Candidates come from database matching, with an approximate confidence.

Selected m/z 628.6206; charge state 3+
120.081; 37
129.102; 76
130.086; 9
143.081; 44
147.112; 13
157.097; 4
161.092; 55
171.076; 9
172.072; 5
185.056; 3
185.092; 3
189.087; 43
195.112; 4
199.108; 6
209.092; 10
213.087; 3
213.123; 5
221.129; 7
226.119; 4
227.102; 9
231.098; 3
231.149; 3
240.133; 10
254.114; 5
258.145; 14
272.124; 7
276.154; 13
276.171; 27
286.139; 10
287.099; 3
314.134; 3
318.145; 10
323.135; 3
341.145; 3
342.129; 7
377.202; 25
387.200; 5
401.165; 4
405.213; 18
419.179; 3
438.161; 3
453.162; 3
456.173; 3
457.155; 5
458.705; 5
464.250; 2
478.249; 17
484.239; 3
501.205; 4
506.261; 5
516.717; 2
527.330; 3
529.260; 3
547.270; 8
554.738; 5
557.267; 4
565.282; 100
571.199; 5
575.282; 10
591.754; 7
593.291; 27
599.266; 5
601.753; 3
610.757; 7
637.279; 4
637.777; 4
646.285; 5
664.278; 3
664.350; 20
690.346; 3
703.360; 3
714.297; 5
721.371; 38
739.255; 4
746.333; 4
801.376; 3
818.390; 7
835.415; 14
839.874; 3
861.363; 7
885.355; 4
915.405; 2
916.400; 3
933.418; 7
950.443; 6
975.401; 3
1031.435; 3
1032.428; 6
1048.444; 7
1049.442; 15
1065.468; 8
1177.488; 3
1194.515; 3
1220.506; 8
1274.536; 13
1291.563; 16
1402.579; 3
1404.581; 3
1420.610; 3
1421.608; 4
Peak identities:
147.112: y1+ +K
276.154: y2+ +E
377.202: y3+ +T
478.249: y4+ +T
565.282: y5+ +S
664.350: y6+ +V
721.371: y7+ +G
835.415: y8+ +N
950.443: y9+ +D
1065.468: y10+ +D
1194.515: y11+ +E
1291.563: y12+ +P
646.285: y12++
1420.610: y13+ +E
189.087: b2+ +ST
464.250: b4+ +FK
593.291: b5+ +E
690.346: b6+ +P
1049.442: b9+ +EDD
1220.506: b11+ +NG
610.757: b11++
129.102: y1-H2O+
130.086: y1-NH3+
258.145: y2-H2O+
547.270: y5-H2O+
703.360: y7-H2O+
818.390: y8-NH3+
933.418: y9-NH3+
1048.444: y10-NH3+
1177.488: y11-NH3+
1274.536: y12-NH3+
637.279: y12-H2O++
637.777: y12-NH3++
839.874: y15-NH3++
171.076: b2-H2O+
318.145: b3-H2O+
575.282: b5-H2O+
801.376: b7-H2O+
916.400: b8-H2O+
458.705: b8-H2O++
1031.435: b9-H2O+
601.753: b11-H2O++
161.092: a2+
157.097: GV internal
172.072: NG internal
199.108: EP-CO internal
209.092: EP-H2O internal
213.087: TE-H2O internal
227.102: EP internal
231.098: TE internal
276.171: FK internal
287.099: DNG internal
342.129: PED internal
387.200: FKE-H2O internal
405.213: FKE internal
419.179: STTE internal
457.155: PEDD internal
484.239: KEPE internal
506.261: TFKE internal
571.199: PEDDN internal
120.081: immonium F
1421.608: y13+ M+1
Match: STFKEPEDDNGVSTTEK
Posterior probability: 0.99
Modifications: none | Chemical formula: C78H122N20O34 | Precursor mass error: -1.7 ppm | Explained intensity: 80% | Protein: Putative rRNA methyltransferase (AXG93_1774s1070, A0A176W1Q6) | Position in protein: 582-598 | Protein's organism: Marchantia polymorpha

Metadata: Species sampled: Marchantia polymorpha. Digestion: trypsin. Acquisition details: instrument Orbitrap Exploris 480, fragmentation HCD.